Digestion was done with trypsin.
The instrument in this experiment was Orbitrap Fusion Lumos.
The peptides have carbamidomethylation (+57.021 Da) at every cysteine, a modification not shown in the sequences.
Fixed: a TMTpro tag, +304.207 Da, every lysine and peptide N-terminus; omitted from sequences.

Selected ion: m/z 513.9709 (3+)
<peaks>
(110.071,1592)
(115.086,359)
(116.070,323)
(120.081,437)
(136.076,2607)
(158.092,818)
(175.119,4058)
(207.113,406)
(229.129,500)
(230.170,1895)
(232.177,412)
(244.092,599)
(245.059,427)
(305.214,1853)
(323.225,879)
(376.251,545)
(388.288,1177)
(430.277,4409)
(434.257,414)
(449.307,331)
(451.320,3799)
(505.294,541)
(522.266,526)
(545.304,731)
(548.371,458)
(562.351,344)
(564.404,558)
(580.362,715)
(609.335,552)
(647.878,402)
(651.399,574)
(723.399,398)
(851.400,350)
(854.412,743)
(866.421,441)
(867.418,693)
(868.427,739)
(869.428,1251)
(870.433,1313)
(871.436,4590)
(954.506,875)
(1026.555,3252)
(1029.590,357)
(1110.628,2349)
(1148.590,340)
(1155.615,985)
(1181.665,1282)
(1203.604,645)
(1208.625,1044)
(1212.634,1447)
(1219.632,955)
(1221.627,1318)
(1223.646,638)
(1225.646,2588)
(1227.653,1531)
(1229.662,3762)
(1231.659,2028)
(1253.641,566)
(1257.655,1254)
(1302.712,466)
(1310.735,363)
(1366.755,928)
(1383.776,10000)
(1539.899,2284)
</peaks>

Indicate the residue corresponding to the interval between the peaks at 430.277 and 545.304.
Gap of 115.027 observed, consistent with residue mass 115.027 for aspartate (D).

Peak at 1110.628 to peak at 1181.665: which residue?
For a gap of 71.037, the match is alanine (A), with residue mass 71.037.

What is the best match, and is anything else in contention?
1. EKEDALAR [very high]

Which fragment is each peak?
y1-NH3+ 158.092
y1+ 175.119
y2-NH3+ 229.129
whole tag 305.214
y4+ 430.277
b1+ 434.257
y5+ 545.304
b6++ 647.878
b4+ 1110.628
b5+ 1181.665
precursor+ 1539.899

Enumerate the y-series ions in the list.
y1, y4 and y5.